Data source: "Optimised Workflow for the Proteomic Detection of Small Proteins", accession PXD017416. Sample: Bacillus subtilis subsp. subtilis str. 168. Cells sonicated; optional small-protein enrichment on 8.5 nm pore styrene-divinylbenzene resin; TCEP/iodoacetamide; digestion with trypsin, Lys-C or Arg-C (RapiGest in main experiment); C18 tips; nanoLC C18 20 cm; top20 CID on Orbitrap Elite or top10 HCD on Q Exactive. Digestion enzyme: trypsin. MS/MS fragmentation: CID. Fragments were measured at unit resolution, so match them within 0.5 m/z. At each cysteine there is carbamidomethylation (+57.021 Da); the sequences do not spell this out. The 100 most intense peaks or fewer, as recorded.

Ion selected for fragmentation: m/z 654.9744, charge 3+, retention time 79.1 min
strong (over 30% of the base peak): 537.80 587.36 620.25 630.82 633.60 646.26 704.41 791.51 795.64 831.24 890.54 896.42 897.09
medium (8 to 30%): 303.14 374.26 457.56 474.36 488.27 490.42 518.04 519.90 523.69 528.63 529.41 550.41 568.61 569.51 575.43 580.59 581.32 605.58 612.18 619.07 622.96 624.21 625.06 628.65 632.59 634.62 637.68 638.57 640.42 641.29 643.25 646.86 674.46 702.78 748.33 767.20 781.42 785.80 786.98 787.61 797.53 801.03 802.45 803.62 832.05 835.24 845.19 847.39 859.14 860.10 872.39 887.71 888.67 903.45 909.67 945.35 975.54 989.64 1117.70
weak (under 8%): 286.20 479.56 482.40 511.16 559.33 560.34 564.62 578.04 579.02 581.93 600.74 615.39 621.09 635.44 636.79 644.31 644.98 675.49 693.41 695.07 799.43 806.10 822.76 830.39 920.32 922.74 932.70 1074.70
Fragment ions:
mz,ion
474.36,y4
575.43,y5
674.46,y6
803.62,y7
767.20,y13^2
795.64,y14^2
831.24,y15^2
896.42,y16^2
303.14,b2
374.26,b3
802.45,b7
903.45,b8
695.07,b12^2
845.19,b15^2
What it could be:
1. [+43.0058]-QMAGEEITQEEVTQAQK [good]
PTMs: carbamylation on the N-terminus | Error: +0.7 ppm | Bonds covered: 11 of 16 | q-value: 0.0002 | Source protein: UPF0342 protein YheA (yheA, O07542) | Residues: 56-72 | Protein's organism: Bacillus subtilis | Neutral mass: 1961.901 Da